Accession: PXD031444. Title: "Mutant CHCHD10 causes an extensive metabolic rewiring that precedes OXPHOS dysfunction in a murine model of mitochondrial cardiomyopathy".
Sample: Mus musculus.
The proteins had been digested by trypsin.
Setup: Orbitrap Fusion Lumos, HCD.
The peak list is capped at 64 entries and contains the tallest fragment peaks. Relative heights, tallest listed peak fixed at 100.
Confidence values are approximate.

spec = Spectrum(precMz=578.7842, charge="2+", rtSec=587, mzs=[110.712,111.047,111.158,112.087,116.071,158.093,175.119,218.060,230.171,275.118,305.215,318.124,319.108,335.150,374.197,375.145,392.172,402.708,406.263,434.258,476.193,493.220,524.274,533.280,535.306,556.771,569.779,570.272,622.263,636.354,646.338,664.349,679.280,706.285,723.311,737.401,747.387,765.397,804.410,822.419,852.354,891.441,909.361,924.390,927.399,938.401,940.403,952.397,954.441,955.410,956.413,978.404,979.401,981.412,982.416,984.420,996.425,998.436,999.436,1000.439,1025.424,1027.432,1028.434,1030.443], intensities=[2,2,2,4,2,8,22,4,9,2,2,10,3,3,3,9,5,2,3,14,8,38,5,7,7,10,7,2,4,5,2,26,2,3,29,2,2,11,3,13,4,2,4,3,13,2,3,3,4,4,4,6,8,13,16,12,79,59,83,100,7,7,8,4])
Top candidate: (+304.21)-ETETGC(+57.02)R (99%)
Elemental formula: C39[13C]7H78N12[15N]2O18S; Matched intensity: 33%; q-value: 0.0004; Protein's organism: Mus musculus
Interpreted peaks: 175.12 y1 +R, 335.15 y2 +C(+57.02), 392.17 y3 +G, 493.22 y4 +T, 622.26 y5 +E, 723.31 y6 +T, 434.26 b1 +(+304.21)-E, 535.31 b2 +T, 664.35 b3 +E, 765.40 b4 +T, 822.42 b5 +G, 158.09 y1-NH3, 318.12 y2-NH3, 375.15 y3-NH3, 476.19 y4-NH3, 706.29 y6-NH3, 646.34 b3-H2O, 747.39 b4-H2O, 804.41 b5-H2O, 406.26 a1, 636.35 a3, 737.40 a4, 569.78 prec-H2O++, 570.27 prec-NH3++, 319.11 internal TGC(+57.02), 112.09 imm(R-NH3), 305.22 tag ion